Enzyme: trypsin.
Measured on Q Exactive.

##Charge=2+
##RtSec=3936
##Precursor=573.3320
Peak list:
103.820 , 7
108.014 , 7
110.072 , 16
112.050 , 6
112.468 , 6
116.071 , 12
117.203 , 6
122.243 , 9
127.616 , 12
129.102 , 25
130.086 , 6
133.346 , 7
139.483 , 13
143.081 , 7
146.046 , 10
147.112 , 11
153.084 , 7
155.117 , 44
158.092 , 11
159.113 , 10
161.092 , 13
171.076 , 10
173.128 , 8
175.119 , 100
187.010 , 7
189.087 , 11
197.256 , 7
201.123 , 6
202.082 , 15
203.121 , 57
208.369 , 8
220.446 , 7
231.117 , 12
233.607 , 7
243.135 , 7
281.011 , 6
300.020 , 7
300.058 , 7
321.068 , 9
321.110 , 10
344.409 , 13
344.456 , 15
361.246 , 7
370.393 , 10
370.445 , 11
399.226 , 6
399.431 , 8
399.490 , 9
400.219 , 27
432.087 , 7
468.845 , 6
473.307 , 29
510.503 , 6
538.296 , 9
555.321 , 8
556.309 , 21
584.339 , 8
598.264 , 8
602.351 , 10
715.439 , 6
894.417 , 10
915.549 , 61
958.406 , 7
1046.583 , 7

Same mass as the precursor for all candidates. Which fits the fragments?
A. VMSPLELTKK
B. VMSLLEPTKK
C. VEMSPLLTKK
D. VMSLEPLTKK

Answer: B (VMSLLEPTKK). Number of matched b and y ions: 4 for A, 7 for B, 2 for C and 5 for D.

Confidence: 99%
Ion assignments:
y8: 915.55
a2: 203.12
y4: 473.31
y1-H2O: 129.10
b2: 231.12
y1: 147.11
y5: 602.35
y5-H2O: 584.34
y9: 1046.58
y6: 715.44
y1-NH3: 130.09